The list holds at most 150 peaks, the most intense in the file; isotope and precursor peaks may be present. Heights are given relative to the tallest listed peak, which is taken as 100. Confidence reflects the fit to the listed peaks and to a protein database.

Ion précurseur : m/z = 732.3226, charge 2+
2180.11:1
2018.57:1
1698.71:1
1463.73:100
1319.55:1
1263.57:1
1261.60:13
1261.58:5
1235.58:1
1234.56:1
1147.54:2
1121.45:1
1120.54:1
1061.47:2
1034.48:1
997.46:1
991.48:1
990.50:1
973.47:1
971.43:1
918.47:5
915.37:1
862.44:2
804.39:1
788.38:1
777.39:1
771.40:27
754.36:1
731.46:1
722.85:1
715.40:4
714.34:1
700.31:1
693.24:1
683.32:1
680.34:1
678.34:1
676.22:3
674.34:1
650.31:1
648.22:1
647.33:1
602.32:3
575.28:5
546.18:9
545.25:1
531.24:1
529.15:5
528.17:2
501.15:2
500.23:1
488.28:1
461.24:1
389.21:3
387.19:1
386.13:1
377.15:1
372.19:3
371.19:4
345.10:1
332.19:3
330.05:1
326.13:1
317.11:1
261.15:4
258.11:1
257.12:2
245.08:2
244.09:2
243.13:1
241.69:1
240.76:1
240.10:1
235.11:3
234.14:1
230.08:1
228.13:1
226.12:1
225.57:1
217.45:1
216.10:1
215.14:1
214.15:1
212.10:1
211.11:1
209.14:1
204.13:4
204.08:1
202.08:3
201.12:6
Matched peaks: 204.13 y2 +GK; 332.19 y3 +Q; 461.24 y4 +E; 575.28 y5 +N; 674.34 y6 +V; 771.40 y7 +P; 918.47 y8 +F; 1147.54 y10 +ND; 202.08 b2 +(cam)-SG; 317.11 b3 +D; 546.18 b5 +ND; 693.24 b6 +F; 754.36 y7-NH3; 528.17 b5-H2O; 529.15 b5-NH3; 676.22 b6-NH3; 345.10 int DND; 377.15 int NDF
Peptide call: (cam)-SGDNDFPVNEQGK, 60%
Observed mass: 1462.631 Da

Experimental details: Sample origin: Mus musculus. The peptides come from proteins digested with trypsin. The instrument in this experiment was timsTOF. Where isotope peaks gave a fragment's charge, it was converted to its singly charged m/z.